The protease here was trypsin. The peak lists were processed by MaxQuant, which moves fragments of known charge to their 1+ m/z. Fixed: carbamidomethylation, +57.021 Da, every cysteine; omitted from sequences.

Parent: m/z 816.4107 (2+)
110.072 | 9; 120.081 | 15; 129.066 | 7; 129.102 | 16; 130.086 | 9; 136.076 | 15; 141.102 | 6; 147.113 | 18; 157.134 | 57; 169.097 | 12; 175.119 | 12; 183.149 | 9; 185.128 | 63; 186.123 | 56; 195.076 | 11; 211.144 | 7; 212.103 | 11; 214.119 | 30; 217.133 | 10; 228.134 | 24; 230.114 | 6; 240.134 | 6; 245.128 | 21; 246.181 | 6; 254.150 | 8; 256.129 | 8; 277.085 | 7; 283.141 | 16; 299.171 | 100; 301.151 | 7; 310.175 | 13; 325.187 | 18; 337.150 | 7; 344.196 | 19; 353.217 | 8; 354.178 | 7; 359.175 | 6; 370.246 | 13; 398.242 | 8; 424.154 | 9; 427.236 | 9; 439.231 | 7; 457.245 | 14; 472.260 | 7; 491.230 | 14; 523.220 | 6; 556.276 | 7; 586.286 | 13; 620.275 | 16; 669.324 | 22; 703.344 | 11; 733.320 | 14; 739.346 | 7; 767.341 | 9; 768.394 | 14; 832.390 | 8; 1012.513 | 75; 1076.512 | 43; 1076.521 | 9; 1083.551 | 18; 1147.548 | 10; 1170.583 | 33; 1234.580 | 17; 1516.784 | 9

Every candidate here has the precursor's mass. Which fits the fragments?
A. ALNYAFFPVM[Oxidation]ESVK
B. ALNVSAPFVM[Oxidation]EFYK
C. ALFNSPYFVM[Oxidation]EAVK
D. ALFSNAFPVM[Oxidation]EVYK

B, peptide ALNVSAPFVM[Oxidation]EFYK. How many b and y ions match? 5 for A, 12 for B, 3 for C and 3 for D.

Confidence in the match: high, 99%
Ions assigned: 299.171 = b3 | 1012.513 = y8-64 | 185.128 = b2 | 157.134 = a2 | 1076.512 = y8 | 1170.583 = y10-64 | 669.324 = y5-64 | 344.196 = int. PFV | 147.113 = y1 | 1083.551 = y9-64 | 1234.580 = y10 | 620.275 = int. PFVM[Oxidation]E | 283.141 = int. NVS-18 | 129.102 = y1-18 | 120.081 = Imm-F | 136.076 = Imm-Y | 457.245 = y3 | 768.394 = y6-64 | 733.320 = y5 | 491.230 = int. PFVM[Oxidation] | 586.286 = y4 | 370.246 = a4 | 310.175 = y2 | 1147.548 = y9 | 424.154 = int. M[Oxidation]EF | 130.086 = y1-17 | 767.341 = int. PFVM[Oxidation]EF | 398.242 = b4 | 832.390 = y6 | 256.129 = int. SAP | 301.151 = int. NVS | 439.231 = y3-18 | 523.220 = int. FVM[Oxidation]E